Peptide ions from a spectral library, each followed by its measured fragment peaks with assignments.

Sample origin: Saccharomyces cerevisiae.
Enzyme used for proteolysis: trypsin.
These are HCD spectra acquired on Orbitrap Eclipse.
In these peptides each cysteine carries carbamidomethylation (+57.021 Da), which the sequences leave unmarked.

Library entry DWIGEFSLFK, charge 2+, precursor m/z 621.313
> 159.092 3 imm. W
> 168.948 2
> 171.111 3 int. IG
> 181.634 13
> 187.086 9
> 198.127 4
> 202.787 3
> 236.468 3
> 244.128 5
> 254.652 3
> 256.106 6
> 274.118 78 a_2+
> 284.101 28 b_2-H2O+
> 294.180 11 y_2+
> 302.112 80 b_2+
> 330.179 4
> 333.330 3
> 407.265 6 y_3+
> 458.117 3
> 494.299 8 y_4+
> 516.242 5
> 534.254 6
> 629.333 3
> 641.366 14 y_5+
> 642.386 3
> 665.808 3
> 683.566 3
> 770.406 8 y_6+
> 776.390 4
> 809.421 5 y_7-H2O+
> 822.070 5
> 827.428 100 y_7+
> 940.512 79 y_8+
Confidence: very strong